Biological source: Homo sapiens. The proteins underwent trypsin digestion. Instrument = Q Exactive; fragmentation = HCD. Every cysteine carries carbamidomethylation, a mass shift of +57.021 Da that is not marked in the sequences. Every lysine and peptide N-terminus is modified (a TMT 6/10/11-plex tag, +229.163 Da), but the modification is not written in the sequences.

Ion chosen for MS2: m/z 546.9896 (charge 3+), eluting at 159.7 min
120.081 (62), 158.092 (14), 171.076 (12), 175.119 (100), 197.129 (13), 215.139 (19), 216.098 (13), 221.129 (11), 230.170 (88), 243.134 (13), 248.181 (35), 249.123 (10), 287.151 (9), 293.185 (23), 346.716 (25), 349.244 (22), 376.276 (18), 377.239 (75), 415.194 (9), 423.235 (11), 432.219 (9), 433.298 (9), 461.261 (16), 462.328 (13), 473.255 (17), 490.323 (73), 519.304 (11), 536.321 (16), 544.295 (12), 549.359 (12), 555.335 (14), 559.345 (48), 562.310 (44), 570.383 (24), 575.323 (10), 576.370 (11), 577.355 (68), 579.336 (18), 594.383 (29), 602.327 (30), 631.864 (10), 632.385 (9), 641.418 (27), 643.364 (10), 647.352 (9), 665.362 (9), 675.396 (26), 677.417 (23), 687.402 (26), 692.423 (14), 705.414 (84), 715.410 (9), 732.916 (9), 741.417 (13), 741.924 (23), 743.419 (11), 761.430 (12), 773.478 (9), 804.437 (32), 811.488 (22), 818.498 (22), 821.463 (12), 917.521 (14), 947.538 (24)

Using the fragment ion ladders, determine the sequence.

Converting the precursor at m/z 546.9896 (3+) to neutral mass gives 1637.947 Da.

Reading from the C-terminal end, the y series starts at water plus a proton (19.018):
y1 175.119: +156.101 = R
y? 579.336: +404.217 = a gap, left open
y? 692.423: +113.087 = L/I
y? 821.463: +129.040 = E
MH+ exceeds the last y ion by 817.49, corresponding to a gap, left open

b ladder (N-terminus first), start = proton (1.007):
b1 377.239: +376.232 = F with the terminal +229.16
b2 490.323: +113.084 = L/I
b3 577.355: +87.032 = S
b4 705.414: +128.059 = Q
b5 818.498: +113.084 = L/I
b6 947.538: +129.040 = E

Combined: FLSQLEL{404.217}R. These steps give only the mass of each gap. Mass does not tell L from I, so L stands for either.

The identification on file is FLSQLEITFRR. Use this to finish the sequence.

TFR accounts for the 404.217 gap (calc. 404.217).
The peptide's calculated mass is 1637.946 Da.

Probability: 0.99
Peak annotations: [(120.081, "imm. F"), (158.092, "y1-NH3+"), (175.119, "y1+"), (197.129, "int(IT-H2O)"), (215.139, "int(IT)"), (216.098, "int(SQ)"), (221.129, "int(TF-CO)"), (230.170, "intact tag"), (243.134, "int(LE)"), (249.123, "int(TF)"), (346.716, "y5++"), (349.244, "a1+"), (377.239, "b1+"), (461.261, "y3-NH3+"), (462.328, "a2+"), (490.323, "b2+"), (549.359, "a3+"), (559.345, "b3-H2O+"), (562.310, "y4-NH3+"), (575.323, "y9++"), (577.355, "b3+"), (579.336, "y4+"), (631.864, "y10++"), (675.396, "y5-NH3+"), (677.417, "a4+"), (687.402, "b4-H2O+"), (692.423, "y5+"), (705.414, "b4+"), (804.437, "y6-NH3+"), (818.498, "b5+"), (821.463, "y6+"), (917.521, "y7-NH3+"), (947.538, "b6+")]